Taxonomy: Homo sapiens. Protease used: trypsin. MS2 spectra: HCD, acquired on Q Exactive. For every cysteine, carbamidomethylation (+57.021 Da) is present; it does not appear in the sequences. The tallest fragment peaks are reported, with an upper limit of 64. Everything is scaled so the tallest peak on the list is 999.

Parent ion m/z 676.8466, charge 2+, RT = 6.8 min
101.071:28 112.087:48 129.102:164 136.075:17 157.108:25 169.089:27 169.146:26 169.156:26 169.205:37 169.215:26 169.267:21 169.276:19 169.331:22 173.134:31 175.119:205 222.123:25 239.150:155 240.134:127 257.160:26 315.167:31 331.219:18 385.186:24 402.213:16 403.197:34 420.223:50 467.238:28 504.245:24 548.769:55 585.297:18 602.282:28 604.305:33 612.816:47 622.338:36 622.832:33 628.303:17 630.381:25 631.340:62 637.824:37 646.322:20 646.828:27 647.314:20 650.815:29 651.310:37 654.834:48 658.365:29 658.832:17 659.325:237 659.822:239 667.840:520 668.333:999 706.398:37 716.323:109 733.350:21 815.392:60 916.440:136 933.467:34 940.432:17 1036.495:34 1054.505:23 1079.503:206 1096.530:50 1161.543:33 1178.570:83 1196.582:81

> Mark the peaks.
175.119 (y1), 331.219 (y2), 733.350 (y5), 933.467 (y7), 467.238 (y7^2), 1096.530 (y8), 548.769 (y8^2), 612.816 (y9^2), 257.160 (b2), 420.223 (b3), 1178.570 (b9), 157.108 (y1-18), 602.282 (y4-17), 716.323 (y5-17), 815.392 (y6-17), 916.440 (y7-17), 1079.503 (y8-17), 604.305 (y9-17^2), 239.150 (b2-18), 240.134 (b2-17), 402.213 (b3-18), 403.197 (b3-17), 504.245 (b4-17), 1161.543 (b9-17), 101.071 (a1), 667.840 (parent-18^2), 668.333 (parent-17^2), 315.167 (TVN internal), 112.087 (imm R-17), 136.075 (imm Y)

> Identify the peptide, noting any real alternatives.
QKYTVNQCRR
How sure: 99%